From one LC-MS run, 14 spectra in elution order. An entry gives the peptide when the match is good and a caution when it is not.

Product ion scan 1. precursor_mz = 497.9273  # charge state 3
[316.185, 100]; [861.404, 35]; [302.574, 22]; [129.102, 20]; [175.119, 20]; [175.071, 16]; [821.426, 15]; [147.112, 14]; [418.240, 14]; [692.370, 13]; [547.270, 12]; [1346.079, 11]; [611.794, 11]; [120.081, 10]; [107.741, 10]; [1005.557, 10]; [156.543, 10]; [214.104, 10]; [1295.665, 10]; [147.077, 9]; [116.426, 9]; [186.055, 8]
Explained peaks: 175.119 y1 +R; 418.240 y4 +GSV; 316.185 y6²⁺ +GR; 547.270 y10²⁺; 611.794 y11²⁺ +E; 861.404 b7; 120.081 imm(F)
Proposed sequence: IREAFEDGRGSVR
Assignment confidence: 90%
Other contenders: none close
Share of listed intensity explained: 52%; Protein: Translation initiation factor 5A-like N-terminal domain-containing protein (ASPBRDRAFT_29489, A0A1L9ULJ6); Protein's organism: Aspergillus brasiliensis; Observed mass: 1490.760 Da; Stretches of unproven order: I1-R2, A4-D7, G8-R9, G10-V12

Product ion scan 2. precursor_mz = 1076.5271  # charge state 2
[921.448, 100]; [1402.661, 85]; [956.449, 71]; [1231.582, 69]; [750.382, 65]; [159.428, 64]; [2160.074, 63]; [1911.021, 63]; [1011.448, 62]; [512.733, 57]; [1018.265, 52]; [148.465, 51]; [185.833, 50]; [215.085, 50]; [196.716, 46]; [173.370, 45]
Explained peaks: 1231.582 y11; 1402.661 y13 +GN; 750.382 b8; 921.448 b10 +GN
Proposed sequence: LQGTGGVHGNPLKADDC(+57.02)EGVK
Assignment confidence: 60%
Other contenders: none close
Observed mass: 2151.040 Da

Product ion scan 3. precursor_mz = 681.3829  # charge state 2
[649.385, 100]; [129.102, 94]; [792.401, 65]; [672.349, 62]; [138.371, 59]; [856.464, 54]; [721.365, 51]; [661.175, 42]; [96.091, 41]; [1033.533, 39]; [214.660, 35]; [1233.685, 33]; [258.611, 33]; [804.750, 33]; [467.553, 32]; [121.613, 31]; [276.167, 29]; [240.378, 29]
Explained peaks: 721.365 y7; 792.401 y8 +A; 1033.533 y10 +LQ; 1233.685 y12 +SI; 856.464 y9-CH4SO; 649.385 prec-CH4SO²⁺
Proposed sequence: KSILQAAAVSM(+15.99)AR
Assignment confidence: 90%
Other contenders: none close
Share of listed intensity explained: 40%; Protein: Eisosome protein 1 (ASPBRDRAFT_45014, A0A1L9UGF9); Protein's organism: Aspergillus brasiliensis; Observed mass: 1360.751 Da; Stretches of unproven order: S2-I3, L4-Q5, A7-R13

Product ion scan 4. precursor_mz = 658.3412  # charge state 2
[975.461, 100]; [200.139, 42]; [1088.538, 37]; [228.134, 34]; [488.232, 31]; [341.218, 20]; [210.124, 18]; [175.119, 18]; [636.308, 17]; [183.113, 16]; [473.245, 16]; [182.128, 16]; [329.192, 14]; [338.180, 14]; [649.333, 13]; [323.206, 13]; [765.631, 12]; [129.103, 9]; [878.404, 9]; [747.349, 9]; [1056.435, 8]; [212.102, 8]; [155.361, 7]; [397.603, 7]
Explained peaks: 175.119 y1 +R; 329.192 y3 +PG; 473.245 y5 +GS; 636.308 y6 +Y; 878.404 y8 +NQ; 975.461 y9 +P; 488.232 y9²⁺; 1088.538 y10 +L; 228.134 b2 +QV; 341.218 b3 +L; 210.124 b2-H2O; 323.206 b3-H2O; 200.139 a2; 649.333 prec-H2O²⁺; 212.102 int(PN)
Proposed sequence: QVLPNQYGSPGR
Assignment confidence: 99%
Other contenders: none close
Share of listed intensity explained: 80%; Protein: Xaa-Pro dipeptidyl-peptidase C-terminal domain-containing protein (ASPBRDRAFT_39116, A0A1L9UYB3); Protein's organism: Aspergillus brasiliensis; Observed mass: 1314.668 Da; Stretches of unproven order: Q1-V2, N5-Q6, G8-S9, P10-G11

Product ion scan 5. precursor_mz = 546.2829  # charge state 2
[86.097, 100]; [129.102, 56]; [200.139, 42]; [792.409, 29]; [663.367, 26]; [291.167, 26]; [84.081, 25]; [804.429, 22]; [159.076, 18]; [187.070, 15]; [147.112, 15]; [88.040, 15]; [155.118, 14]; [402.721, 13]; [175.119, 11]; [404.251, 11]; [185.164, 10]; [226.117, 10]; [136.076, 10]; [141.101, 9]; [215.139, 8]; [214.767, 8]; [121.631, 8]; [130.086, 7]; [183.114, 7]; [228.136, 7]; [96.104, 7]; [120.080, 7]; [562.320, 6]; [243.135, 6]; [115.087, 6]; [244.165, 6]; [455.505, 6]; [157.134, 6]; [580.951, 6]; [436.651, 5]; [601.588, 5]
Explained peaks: 147.112 y1 +K; 291.167 y3 +SG; 404.251 y4 +I; 562.320 y6 +SA; 663.367 y7 +T; 792.409 y8 +E; 187.070 b2 +DA; 129.102 y1-H2O; 130.086 y1-NH3; 88.040 a1; 159.076 a2; 215.139 int(IE-CO); 243.135 int(IE); 84.081 imm(K-NH3); 86.097 imm(L/I)
Proposed sequence: DAIETSAISGK
Assignment confidence: 99%
Other contenders: none close
Share of listed intensity explained: 62%; Protein: Clathrin heavy chain (ASPBRDRAFT_75887, A0A1L9UI58); Protein's organism: Aspergillus brasiliensis; Observed mass: 1090.551 Da; Stretches of unproven order: D1-A2, S6-A7, S9-G10

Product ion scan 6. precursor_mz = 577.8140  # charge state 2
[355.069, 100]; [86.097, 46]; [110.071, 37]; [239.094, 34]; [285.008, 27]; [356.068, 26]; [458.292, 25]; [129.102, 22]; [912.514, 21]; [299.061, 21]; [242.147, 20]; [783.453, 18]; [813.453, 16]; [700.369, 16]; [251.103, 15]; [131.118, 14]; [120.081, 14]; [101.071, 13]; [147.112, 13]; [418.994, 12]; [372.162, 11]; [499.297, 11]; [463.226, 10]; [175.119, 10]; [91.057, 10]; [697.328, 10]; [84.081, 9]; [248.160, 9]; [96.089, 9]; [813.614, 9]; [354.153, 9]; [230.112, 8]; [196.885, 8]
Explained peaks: 147.112 y1 +K; 248.160 y2 +T; 458.292 y4 +PL; 783.453 y7 +PLD; 372.162 b3 +FSH; 697.328 b6 +PLD; 129.102 y1-H2O; 354.153 b3-H2O; 463.226 int(HPLD); 84.081 imm(K-NH3); 86.097 imm(L/I); 110.071 imm(H); 120.081 imm(F)
Proposed sequence: FSHPLDPLTK
Assignment confidence: 90%
Other contenders: none close
Share of listed intensity explained: 37%; Protein: Terpene cyclase/mutase family member (ASPBRDRAFT_45616, A0A1L9UCG6); Protein's organism: Aspergillus brasiliensis; Observed mass: 1153.613 Da; Stretches of unproven order: F1-H3, P4-D6, P7-L8

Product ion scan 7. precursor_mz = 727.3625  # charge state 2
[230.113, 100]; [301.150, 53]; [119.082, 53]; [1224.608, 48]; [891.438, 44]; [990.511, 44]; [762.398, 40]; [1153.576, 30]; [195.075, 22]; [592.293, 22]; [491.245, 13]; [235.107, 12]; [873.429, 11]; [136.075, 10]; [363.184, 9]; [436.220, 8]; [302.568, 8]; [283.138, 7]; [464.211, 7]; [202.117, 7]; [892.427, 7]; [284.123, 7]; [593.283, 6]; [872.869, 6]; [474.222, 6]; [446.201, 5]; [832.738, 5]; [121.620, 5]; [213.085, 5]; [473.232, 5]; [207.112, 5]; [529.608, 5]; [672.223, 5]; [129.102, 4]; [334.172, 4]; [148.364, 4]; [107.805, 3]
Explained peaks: 363.184 y3 +SEK; 491.245 y4 +Q; 592.293 y5 +T; 762.398 y7 +GL; 891.438 y8 +E; 990.511 y9 +V; 1153.576 y10 +Y; 1224.608 y11 +A; 230.113 b2 +TQ; 301.150 b3 +A; 464.211 b4 +Y; 129.102 y1-H2O; 473.232 y4-H2O; 474.222 y4-NH3; 873.429 y8-H2O; 213.085 b2-NH3; 283.138 b3-H2O; 284.123 b3-NH3; 446.201 b4-H2O; 202.117 a2; 436.220 a4; 207.112 int(AY-CO); 235.107 int(AY); 136.075 imm(Y)
Proposed sequence: TQAYVEGLTQSEK
Assignment confidence: 99%
Other contenders: none close
Share of listed intensity explained: 79%; Protein: Eukaryotic translation initiation factor 3 subunit C (NIP1, A0A1L9UYV2); Protein's organism: Aspergillus brasiliensis; Observed mass: 1452.710 Da; Stretches of unproven order: T1-Q2, G7-L8, S11-K13

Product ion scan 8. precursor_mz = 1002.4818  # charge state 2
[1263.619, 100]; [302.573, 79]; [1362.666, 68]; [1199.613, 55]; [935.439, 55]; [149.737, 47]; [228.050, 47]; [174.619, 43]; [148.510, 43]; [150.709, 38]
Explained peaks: 935.439 y8; 1263.619 y11 +NTL; 1362.666 y12 +V; 1199.613 y11-CH4SO
Proposed sequence: EQAQNAVNTLSNQNLM(+15.99)GR
Assignment confidence: 60%
Other contenders: none close
Observed mass: 2002.949 Da

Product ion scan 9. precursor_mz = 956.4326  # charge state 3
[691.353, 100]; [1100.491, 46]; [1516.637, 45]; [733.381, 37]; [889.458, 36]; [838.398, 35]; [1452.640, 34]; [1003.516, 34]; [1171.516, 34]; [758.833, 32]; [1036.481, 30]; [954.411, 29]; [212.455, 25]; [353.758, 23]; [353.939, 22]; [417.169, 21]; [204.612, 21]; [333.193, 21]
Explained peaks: 333.193 y2 +WK; 691.353 y6; 838.398 y7 +M(+15.99); 1100.491 y9 +FD; 1171.516 y10 +A; 1516.637 y13 +PTM(+15.99); 758.833 y13²⁺; 733.381 b7; 1003.516 b10 +GVN; 1036.481 y9-CH4SO
Proposed sequence: KFEAGTVGVNC(+57.02)TSPTM(+15.99)AFDM(+15.99)PFGGWK
Assignment confidence: 90%
Other contenders: none close
Share of listed intensity explained: 66%; Protein: aldehyde dehydrogenase (NAD(+)) (ASPBRDRAFT_33923, A0A1L9U790); Protein's organism: Aspergillus brasiliensis; Observed mass: 2866.276 Da; Stretches of unproven order: K1-V7, G8-N10, C11-S13, P14-M16, F18-D19, P21-G24, W25-K26

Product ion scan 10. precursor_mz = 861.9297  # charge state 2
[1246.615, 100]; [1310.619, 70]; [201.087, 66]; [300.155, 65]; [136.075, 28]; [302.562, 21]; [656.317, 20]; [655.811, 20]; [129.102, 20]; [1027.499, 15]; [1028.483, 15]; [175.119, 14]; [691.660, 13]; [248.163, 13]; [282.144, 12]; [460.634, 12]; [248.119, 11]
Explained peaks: 175.119 y1 +R; 1027.499 y9; 1310.619 y11 +PW; 655.811 y11²⁺; 201.087 b2 +EA; 300.155 b3 +V; 1246.615 y11-CH4SO; 282.144 b3-H2O; 136.075 imm(Y); 656.317 y11²⁺ isotope
Proposed sequence: EAVIPWYVM(+15.99)TSGPTR
Assignment confidence: 90%
Other contenders: none close
Share of listed intensity explained: 80%; Protein: UDP-N-acetylglucosamine diphosphorylase (ASPBRDRAFT_48891, A0A1L9U4I9); Protein's organism: Aspergillus brasiliensis; Observed mass: 1721.845 Da; Stretches of unproven order: E1-A2, P5-W6, Y7-T14

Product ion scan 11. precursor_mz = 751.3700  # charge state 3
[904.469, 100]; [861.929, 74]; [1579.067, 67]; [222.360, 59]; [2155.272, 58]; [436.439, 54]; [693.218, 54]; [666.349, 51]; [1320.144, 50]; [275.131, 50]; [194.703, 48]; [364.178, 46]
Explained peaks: 666.349 y5; 904.469 y7 +HT; 861.929 y13²⁺
Proposed sequence: EAESLYVELWQHTSKEFR
Assignment confidence: 60%
Other contenders: none close
Observed mass: 2251.088 Da

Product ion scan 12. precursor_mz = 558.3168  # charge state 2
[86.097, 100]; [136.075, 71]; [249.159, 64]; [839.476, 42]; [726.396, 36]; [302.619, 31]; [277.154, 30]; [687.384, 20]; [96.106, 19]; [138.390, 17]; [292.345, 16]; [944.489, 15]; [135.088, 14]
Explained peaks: 726.396 y5; 839.476 y6 +I; 277.154 b2 +LY; 249.159 a2; 86.097 imm(L/I); 136.075 imm(Y)
Proposed sequence: LYIYQLFR
Assignment confidence: 90%
Other contenders: none close
Share of listed intensity explained: 72%; Protein: Protein kinase domain-containing protein (ASPBRDRAFT_198794, A0A1L9UC55); Protein's organism: Aspergillus brasiliensis; Observed mass: 1114.619 Da; Stretches of unproven order: L1-Y2, Y4-R8

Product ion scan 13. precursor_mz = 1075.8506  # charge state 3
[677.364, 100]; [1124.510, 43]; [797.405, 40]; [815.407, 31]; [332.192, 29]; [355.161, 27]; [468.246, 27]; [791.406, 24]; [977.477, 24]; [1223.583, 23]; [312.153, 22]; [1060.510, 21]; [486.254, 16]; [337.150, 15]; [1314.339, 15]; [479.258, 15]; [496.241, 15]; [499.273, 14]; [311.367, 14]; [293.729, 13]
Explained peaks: 332.192 y3 +QGK; 479.258 y4 +F; 677.364 y6 +PT; 791.406 y7 +N; 977.477 y8 +W; 1124.510 y9 +M(+15.99); 1223.583 y10 +V; 815.407 b8; 1060.510 y9-CH4SO; 312.153 b3-H2O; 496.241 b5-H2O; 797.405 b8-H2O; 486.254 int(PSSTI)
Proposed sequence: EVTPSSTIPLTASDGVTTNMVM(+15.99)WNPTFQGK
Assignment confidence: 90%
Other contenders: none close
Share of listed intensity explained: 76%; Protein: Cholesterol oxidase (ASPBRDRAFT_204420, A0A1L9URA2); Protein's organism: Aspergillus brasiliensis; Observed mass: 3224.530 Da; Stretches of unproven order: E1-I8, P9-M20, P25-T26, Q28-K30

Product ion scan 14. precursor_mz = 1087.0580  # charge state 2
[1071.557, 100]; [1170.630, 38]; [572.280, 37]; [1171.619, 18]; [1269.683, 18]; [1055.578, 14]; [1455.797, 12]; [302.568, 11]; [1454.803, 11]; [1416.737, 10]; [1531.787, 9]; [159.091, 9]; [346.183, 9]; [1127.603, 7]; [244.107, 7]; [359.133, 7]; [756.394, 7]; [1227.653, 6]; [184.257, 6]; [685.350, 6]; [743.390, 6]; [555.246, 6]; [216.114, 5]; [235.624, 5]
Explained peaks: 346.183 y3 +NGR; 572.280 y5 +PE; 685.350 y6 +I; 756.394 y7 +A; 1071.557 y10 +PFA; 1170.630 y11 +V; 1269.683 y12 +V; 1416.737 y13 +F; 1531.787 y14 +D; 555.246 y5-NH3; 216.114 int(GW-CO); 244.107 int(GW); 359.133 int(GWD); 159.091 imm(W)
Proposed sequence: GLGWDLDFVVPFAAIPENGR
Assignment confidence: 90%
Other contenders: none close
Share of listed intensity explained: 73%; Protein: Fatty acid synthase subunit alpha (ASPBRDRAFT_205359, A0A1L9UUG5); Protein's organism: Aspergillus brasiliensis; Observed mass: 2172.101 Da; Stretches of unproven order: G1-L6, P11-A13, P16-E17, N18-R20

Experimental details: In terms of species, the sample is from Aspergillus brasiliensis CBS 101740. Shotgun proteomics compared Aspergillus brasiliensis conidia exposed to a high-fluence pulsed-light treatment (xenon lamp) with untreated conidia, to assess molecular alterations such as oxidative damage. Four biological replicates per condition, label-free. The sample: strain: CBS 101740; material: conidia; treatment: untreated control; dose: 0 J/cm2. Peptides were produced with trypsin as the protease. Spectra from Q Exactive HF.